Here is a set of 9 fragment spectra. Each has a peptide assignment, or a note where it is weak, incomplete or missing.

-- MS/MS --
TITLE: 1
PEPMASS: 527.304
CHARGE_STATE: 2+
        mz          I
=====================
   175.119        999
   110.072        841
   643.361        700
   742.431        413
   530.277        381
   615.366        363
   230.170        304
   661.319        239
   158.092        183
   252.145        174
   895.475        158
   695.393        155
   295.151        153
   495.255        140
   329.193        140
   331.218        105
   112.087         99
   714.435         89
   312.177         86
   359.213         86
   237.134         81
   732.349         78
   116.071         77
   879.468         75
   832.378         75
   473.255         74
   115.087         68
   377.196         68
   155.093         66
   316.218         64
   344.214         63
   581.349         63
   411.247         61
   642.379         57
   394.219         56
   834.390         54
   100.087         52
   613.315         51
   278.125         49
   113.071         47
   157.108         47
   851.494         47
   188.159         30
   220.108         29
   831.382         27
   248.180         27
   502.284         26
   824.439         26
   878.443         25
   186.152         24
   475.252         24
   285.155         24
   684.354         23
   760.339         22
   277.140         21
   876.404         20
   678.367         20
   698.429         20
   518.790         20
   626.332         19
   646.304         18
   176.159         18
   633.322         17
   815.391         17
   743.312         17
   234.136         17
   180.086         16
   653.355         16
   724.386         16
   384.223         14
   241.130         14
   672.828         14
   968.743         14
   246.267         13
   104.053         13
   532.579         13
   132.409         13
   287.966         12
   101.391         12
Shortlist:
#1 [+229.1629]-ENGIVHR, probability 95%
Annotation:
imm(H): 110.072
imm(R-NH3): 112.087
y1-H2O: 157.108
y1-NH3: 158.092
y1: 175.119
intact tag: 230.170
int. VH: 237.134
int. NGI: 285.155
y2-NH3: 295.151
y2: 312.177
a1: 331.218
b1: 359.213
int. NGIV: 384.223
y3-NH3: 394.219
y3: 411.247
b2: 473.255
a3: 502.284
prec-NH3++: 518.790
b3: 530.277
y5: 581.349
a4: 615.366
b4-NH3: 626.332
b4: 643.361
y6-NH3: 678.367
y6: 695.393
a5: 714.435
b5: 742.431

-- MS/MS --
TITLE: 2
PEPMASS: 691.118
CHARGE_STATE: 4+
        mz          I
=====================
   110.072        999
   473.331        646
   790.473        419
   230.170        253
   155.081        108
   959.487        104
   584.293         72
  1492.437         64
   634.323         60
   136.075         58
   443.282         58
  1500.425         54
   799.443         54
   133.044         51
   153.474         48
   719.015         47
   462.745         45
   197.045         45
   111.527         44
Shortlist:
#1 [+229.1629]-VNVQEC[+57.0215]HAVGPEAHTIPGYPK[+229.1629], probability 90%
Annotation:
imm(H): 110.072
imm(C(cam)): 133.044
imm(Y): 136.075
int. GP: 155.081
intact tag: 230.170
b2: 443.282
y2: 473.331
b8++: 584.293
y5: 790.473
b5: 799.443
b6: 959.487

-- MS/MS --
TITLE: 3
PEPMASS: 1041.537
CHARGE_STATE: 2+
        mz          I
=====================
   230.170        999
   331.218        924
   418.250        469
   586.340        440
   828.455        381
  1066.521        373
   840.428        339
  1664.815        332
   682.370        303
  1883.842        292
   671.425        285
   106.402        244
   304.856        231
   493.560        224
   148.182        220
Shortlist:
#1 [+229.1629]-TSPAIESTPEGTPQPAGGR, probability 90%
Annotation:
intact tag: 230.170
b1: 331.218
b2: 418.250
b4: 586.340
y7: 682.370
b6: 828.455
y9: 840.428
y11: 1066.521
y17: 1664.815

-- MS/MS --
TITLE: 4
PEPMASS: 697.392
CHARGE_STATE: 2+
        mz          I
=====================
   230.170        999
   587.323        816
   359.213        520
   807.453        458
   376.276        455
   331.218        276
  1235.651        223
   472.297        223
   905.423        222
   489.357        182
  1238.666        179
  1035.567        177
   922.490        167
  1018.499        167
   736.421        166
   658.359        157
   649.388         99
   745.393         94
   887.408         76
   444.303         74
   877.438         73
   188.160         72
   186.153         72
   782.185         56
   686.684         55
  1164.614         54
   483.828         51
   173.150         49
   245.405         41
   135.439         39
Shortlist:
#1 [+229.1629]-ELDASC[+57.0215]IK[+229.1629], probability 50%
#2 [+229.1629]-EIDASC[+57.0215]IK[+229.1629], probability 50%
Annotation for the first candidate:
intact tag: 230.170
a1: 331.218
b1: 359.213
y1: 376.276
a2: 444.303
b2: 472.297
y2: 489.357
b3: 587.323
y3: 649.388
b4: 658.359
y4: 736.421
b5: 745.393
y5: 807.453
b6-H2O: 887.408
b6: 905.423
y6: 922.490
b7: 1018.499
y7: 1035.567

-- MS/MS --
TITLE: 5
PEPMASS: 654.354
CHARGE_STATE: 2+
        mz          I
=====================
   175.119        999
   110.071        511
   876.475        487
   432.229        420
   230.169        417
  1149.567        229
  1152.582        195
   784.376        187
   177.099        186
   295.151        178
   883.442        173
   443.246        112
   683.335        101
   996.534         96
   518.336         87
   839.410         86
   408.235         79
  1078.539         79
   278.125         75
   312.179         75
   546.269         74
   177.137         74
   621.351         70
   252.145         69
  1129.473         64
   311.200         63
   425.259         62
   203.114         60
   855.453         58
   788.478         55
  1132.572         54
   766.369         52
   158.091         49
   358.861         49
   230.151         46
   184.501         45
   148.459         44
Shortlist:
#1 [+229.1629]-SDGGHTVLHR, probability 99%
Annotation:
imm(H): 110.071
y1-NH3: 158.091
y1: 175.119
intact tag: 230.169
y2-NH3: 295.151
y2: 312.179
y3-NH3: 408.235
y3: 425.259
b2: 432.229
b4: 546.269
b5: 683.335
b6-H2O: 766.369
b6: 784.376
a7: 855.453
y8: 876.475
b7: 883.442
b8: 996.534

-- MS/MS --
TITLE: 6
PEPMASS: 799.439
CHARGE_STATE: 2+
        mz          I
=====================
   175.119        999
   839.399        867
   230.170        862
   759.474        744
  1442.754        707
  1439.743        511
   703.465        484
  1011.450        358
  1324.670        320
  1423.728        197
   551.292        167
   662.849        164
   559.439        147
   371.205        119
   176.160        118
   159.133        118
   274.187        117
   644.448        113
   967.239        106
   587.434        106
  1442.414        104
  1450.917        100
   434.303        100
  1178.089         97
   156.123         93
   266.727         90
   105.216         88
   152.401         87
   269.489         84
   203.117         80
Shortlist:
#1 [+229.1629]-K[+229.1629]GDSNSYNVR, probability 99%
Annotation:
y1: 175.119
intact tag: 230.170
y2: 274.187
y3-NH3: 371.205
y4: 551.292
a1: 559.439
b1: 587.434
b2: 644.448
b8++: 662.849
b3: 759.474
y7: 839.399
y9: 1011.450

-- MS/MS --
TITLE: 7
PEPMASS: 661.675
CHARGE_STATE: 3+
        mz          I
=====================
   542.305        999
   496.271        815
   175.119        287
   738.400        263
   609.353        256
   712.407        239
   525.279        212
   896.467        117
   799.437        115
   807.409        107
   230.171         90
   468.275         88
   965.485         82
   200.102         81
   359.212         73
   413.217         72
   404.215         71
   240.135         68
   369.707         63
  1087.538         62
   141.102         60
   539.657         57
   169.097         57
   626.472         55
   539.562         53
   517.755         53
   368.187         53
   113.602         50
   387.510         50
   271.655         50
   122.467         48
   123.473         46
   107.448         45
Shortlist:
#1 [+229.1629]-EHLESASSNSGIPAAQR, probability 99%
Annotation:
int. PA-CO: 141.102
int. PA: 169.097
y1: 175.119
int. AQ: 200.102
intact tag: 230.171
int. PAA: 240.135
y5++: 271.655
b1: 359.212
b4++: 369.707
b5-H2O++: 404.215
b5++: 413.217
a2: 468.275
b2: 496.271
y5-NH3: 525.279
y5: 542.305
b3: 609.353
y7: 712.407
b4: 738.400
y8: 799.437
b5-H2O: 807.409
b6: 896.467
b7-H2O: 965.485
y11: 1087.538

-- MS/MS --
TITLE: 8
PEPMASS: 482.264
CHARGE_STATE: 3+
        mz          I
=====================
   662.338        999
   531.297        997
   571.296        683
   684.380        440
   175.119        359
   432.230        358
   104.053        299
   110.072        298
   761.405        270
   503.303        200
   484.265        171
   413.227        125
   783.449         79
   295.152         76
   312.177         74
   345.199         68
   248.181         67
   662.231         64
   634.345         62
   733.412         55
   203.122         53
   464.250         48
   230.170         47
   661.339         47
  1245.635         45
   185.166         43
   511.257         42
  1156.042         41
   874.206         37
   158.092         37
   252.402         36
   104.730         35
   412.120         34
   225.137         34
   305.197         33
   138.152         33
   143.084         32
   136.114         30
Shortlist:
#1 [+229.1629]-DSVMVLSATHR, probability 99%
Annotation:
imm(M): 104.053
imm(H): 110.072
y1-NH3: 158.092
y1: 175.119
intact tag: 230.170
y2-NH3: 295.152
y2: 312.177
b1: 345.199
y3: 413.227
b2: 432.230
y4: 484.265
a3: 503.303
b3: 531.297
y5: 571.296
a4: 634.345
b4: 662.338
y6: 684.380
a5: 733.412
b5: 761.405
y7: 783.449

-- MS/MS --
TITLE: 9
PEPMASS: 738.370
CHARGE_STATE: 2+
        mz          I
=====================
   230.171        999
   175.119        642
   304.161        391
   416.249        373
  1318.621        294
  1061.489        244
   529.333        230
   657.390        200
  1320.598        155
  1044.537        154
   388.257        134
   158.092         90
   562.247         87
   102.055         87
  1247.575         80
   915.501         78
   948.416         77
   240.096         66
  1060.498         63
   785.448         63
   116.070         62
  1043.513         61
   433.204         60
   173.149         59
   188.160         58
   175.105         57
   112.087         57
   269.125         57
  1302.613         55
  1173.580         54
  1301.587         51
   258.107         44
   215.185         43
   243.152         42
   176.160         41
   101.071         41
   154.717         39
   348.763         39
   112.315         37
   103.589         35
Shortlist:
#1 [+229.1629]-WLQQEEEER, probability 99%
Annotation:
imm(Q): 101.071
imm(E): 102.055
imm(R-NH3): 112.087
y1-NH3: 158.092
y1: 175.119
intact tag: 230.171
int. QE-H2O: 240.096
int. QE: 258.107
y2: 304.161
a1: 388.257
b1: 416.249
y3: 433.204
b2: 529.333
y4: 562.247
b3: 657.390
b4: 785.448
y8: 1060.498

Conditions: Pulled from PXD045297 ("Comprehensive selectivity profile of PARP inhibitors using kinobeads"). Source species: Homo sapiens. The digest was prepared with trypsin.